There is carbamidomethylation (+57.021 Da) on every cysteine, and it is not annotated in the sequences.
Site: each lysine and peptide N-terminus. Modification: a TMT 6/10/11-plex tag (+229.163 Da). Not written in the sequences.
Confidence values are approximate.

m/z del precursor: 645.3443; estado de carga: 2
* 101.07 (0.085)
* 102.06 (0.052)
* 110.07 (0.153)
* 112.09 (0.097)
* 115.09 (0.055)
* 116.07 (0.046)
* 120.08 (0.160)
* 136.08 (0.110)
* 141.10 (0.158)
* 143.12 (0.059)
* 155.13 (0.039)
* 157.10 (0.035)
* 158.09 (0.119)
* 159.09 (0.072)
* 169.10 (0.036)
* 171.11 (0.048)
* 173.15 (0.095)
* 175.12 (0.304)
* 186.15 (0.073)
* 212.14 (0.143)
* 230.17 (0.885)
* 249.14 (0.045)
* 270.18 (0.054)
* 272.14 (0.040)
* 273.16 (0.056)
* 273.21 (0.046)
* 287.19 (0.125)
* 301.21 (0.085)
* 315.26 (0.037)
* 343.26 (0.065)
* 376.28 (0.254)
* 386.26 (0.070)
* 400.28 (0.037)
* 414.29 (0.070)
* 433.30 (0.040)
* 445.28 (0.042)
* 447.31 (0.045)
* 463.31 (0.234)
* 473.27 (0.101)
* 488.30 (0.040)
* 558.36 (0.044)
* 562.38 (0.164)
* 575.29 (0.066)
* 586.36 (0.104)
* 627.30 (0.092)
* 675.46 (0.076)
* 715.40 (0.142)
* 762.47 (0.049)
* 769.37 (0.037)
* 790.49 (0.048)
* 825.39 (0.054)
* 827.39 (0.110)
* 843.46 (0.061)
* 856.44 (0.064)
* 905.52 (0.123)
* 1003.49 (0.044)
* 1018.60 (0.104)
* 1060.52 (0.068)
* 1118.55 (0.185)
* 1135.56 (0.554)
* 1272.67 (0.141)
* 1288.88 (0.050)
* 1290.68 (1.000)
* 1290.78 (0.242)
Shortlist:
- GWLEQQSGR (99%)
Molecular formula: C53[13C]4H89N16[15N]O17
Precursor error: +1.1 ppm
Share of listed intensity explained: 30%
Observed mass: 1288.674 Da
Peaks accounted for:
  101.07 immonium Q
  102.06 immonium E
  112.09 immonium R-17
  158.09 y1-17
  159.09 immonium W
  175.12 y1
  230.17 tag ion
  287.19 b1
  445.28 a2
  473.27 b2
  558.36 a3
  575.29 y5
  586.36 b3
  715.40 b4
  843.46 b5
  1003.49 y8

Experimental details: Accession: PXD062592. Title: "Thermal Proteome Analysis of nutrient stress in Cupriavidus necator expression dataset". Organism: Cupriavidus necator H16. The sample: strain: H16; material: cells. Protease for the digest: trypsin. Analysis was carried out on Q Exactive. Charge deconvolution was applied to those fragments whose charge was readable.